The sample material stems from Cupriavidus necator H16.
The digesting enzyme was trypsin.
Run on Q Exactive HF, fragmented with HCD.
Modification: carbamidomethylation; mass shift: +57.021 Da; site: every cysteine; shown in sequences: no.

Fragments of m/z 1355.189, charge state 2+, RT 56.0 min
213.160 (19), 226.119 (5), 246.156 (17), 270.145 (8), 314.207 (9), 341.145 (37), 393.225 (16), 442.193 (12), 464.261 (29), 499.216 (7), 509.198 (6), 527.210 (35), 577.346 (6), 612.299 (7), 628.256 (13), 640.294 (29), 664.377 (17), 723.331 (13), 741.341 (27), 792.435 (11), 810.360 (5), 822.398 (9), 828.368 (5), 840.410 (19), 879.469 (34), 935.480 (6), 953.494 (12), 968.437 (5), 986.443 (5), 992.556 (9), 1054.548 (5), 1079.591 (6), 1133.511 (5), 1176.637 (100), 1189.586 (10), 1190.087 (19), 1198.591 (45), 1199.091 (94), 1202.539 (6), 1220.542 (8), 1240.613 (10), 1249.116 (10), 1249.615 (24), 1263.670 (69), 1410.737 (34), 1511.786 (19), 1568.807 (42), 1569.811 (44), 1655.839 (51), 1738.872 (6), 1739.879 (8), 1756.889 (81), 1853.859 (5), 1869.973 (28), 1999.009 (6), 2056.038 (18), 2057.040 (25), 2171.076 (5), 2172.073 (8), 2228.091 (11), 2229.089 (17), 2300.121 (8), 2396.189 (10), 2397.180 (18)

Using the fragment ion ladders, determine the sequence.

For precursor m/z 1355.189 and charge 2+: neutral mass 2708.363 Da.

Here is the y series, read from the C-terminus and starting from water plus a proton (19.018):
y2 246.156: +227.138 = a gap (could be A + R, or L/I + N, or Q + V, in either order)
y3 393.225: +147.069 = F
y4 464.261: +71.036 = A
y5 577.346: +113.085 = L/I
y6 664.377: +87.031 = S
y7 792.435: +128.058 = Q
y8 879.469: +87.034 = S
y9 992.556: +113.087 = L/I
y10 1079.591: +87.035 = S
y11 1176.637: +97.046 = P
y12 1263.670: +87.033 = S
y13 1410.737: +147.067 = F
y14 1511.786: +101.049 = T
y15 1568.807: +57.021 = G
y16 1655.839: +87.032 = S
y17 1756.889: +101.050 = T
y18 1869.973: +113.084 = L/I
y19 1999.009: +129.036 = E
y20 2056.038: +57.029 = G
y21 2171.076: +115.038 = D
y22 2228.091: +57.015 = G
y24 2396.189: +168.098 = a gap (could be A + P, in either order)
Spacing between the final y ion and MH+: 313.18 = a stretch of undetermined residues

b ladder from the N-terminus, baseline proton = 1.007:
b2 213.160: +212.153 = a gap (could be L/I + V, in either order)
b3 314.207: +101.047 = T
b? 840.410: +526.203 = a stretch of undetermined residues
b? 953.494: +113.084 = L/I
b? 1054.548: +101.054 = T
b? 1198.591: +144.043 = a gap (could be G + S, in either order)

Putting the steps together: <gap 212.153>T<gap 168.098>GDGELTSGTFSPSLSQSLAF<gap 227.138>. This is not a full sequence. Mass does not tell L from I, so L stands for either.

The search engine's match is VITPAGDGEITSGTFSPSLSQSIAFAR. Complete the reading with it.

212.153 Da is VI, whose residues add up to 212.152.
168.098 Da is PA, whose residues add up to 168.090.
227.138 Da is AR, whose residues add up to 227.138.
Its calculated mass is 2708.366 Da, and the precursor gives 2708.363.

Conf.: 0.99
Annotation: b2 at 213.16 | internal PAG at 226.12 | y2 at 246.16 | internal TPA at 270.15 | b3 at 314.21 | internal PAGD at 341.15 | y3 at 393.23 | y4 at 464.26 | internal PAGDGE at 527.21 | y5 at 577.35 | y6 at 664.38 | y7 at 792.44 | b9-H2O at 822.40 | b9 at 840.41 | y8 at 879.47 | b10 at 953.49 | y9 at 992.56 | b11 at 1054.55 | y10 at 1079.59 | y11 at 1176.64 | y24-H2O++ at 1189.59 | y24-NH3++ at 1190.09 | b13 at 1198.59 | y25++ at 1249.12 | y25++ M+1 at 1249.62 | y12 at 1263.67 | y13 at 1410.74 | y14 at 1511.79 | y15 at 1568.81 | y15 M+1 at 1569.81 | y16 at 1655.84 | y17-H2O at 1738.87 | y17-H2O M+1 at 1739.88 | y17 at 1756.89 | y18 at 1869.97 | y19 at 1999.01 | y20 at 2056.04 | y20 M+1 at 2057.04 | y21 at 2171.08 | y21 M+1 at 2172.07 | y22 at 2228.09 | b23-NH3 at 2229.09 | b24-NH3 at 2300.12 | y24 at 2396.19 | y24 M+1 at 2397.18